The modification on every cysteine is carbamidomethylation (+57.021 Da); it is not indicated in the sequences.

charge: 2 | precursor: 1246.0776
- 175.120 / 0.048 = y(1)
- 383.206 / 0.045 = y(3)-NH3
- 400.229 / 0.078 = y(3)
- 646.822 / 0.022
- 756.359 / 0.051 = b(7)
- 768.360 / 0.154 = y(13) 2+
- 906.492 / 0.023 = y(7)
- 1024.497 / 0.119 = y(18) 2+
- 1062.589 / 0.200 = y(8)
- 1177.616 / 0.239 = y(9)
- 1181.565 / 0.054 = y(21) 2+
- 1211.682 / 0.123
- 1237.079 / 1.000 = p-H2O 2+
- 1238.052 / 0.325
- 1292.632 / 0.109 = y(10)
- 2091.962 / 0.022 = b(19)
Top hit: EANEAQIAEGADDDRFPVYPQR
ID confidence: 0.90
Not ruled out: none found
Explained intensity: 82%
Cleavages seen: 10 of 21
From protein: Acetolactate synthase (PP_1157, Q877U6)
Species: Pseudomonas putida
Order taken from the database: A2-E4, A5-I7, A8-E9, G10-D12, F16-Y19, P20-Q21

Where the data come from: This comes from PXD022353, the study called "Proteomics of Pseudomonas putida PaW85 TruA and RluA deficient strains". The sample under study is from Pseudomonas putida KT2440. Experimental condition: strain: PaW85 (KT2440 isogenic); material: whole cells; genotype: wild type; medium: M9 glucose + casamino acids; time: mid-log phase. The digest was prepared with trypsin. MS instrument: LTQ Orbitrap XL.